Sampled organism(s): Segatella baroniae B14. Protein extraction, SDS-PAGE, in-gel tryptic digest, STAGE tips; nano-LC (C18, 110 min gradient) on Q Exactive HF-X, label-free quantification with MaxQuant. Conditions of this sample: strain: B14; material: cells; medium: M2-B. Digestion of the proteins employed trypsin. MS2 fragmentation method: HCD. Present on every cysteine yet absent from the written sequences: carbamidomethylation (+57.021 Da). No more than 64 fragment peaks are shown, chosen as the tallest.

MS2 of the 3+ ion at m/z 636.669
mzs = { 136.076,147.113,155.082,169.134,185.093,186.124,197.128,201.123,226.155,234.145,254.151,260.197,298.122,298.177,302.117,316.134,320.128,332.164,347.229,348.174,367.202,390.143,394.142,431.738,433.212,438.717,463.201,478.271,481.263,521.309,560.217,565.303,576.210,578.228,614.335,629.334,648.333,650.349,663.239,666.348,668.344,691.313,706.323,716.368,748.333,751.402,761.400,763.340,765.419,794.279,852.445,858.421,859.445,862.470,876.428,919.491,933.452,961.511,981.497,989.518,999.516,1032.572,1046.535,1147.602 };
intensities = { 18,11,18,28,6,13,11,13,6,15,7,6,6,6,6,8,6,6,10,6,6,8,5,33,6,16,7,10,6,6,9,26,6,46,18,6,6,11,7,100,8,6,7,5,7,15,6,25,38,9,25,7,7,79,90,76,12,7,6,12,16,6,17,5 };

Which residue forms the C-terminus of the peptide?
K (lysine).

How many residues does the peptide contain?
The peptide is 18 residues long.

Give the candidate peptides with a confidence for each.
IGKPSMFDIGPVTSMLSK
P(correct): 0.99

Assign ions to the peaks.
- 147.113: y1
- 155.082: int. GP
- 169.134: int. PV-28
- 185.093: int. PS
- 186.124: int. GK
- 197.128: int. PV
- 201.123: int. VT
- 226.155: int. KP
- 234.145: y2
- 254.151: int. GPV
- 298.122: int. PSM-18
- 298.177: int. PVT
- 302.117: int. TSM-18
- 316.134: int. PSM
- 320.128: int. TSM
- 332.164: int. SML
- 347.229: y3
- 394.142: int. MFD
- 431.738: y8(2+)
- 433.212: int. TSML
- 438.717: b8(2+)
- 463.201: int. PSMF
- 478.271: y4
- 565.303: y5
- 578.228: int. PSMFD
- 614.335: b6
- 629.334: int. PVTSML
- 648.333: y6-18
- 666.348: y6
- 691.313: int. PSMFDI
- 761.400: b7
- 765.419: y7
- 858.421: b8-18
- 862.470: y8
- 876.428: b8
- 919.491: y9
- 961.511: a9
- 989.518: b9
- 1032.572: y10
- 1046.535: b10
- 1147.602: y11

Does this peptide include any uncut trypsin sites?
Missed sites: 0.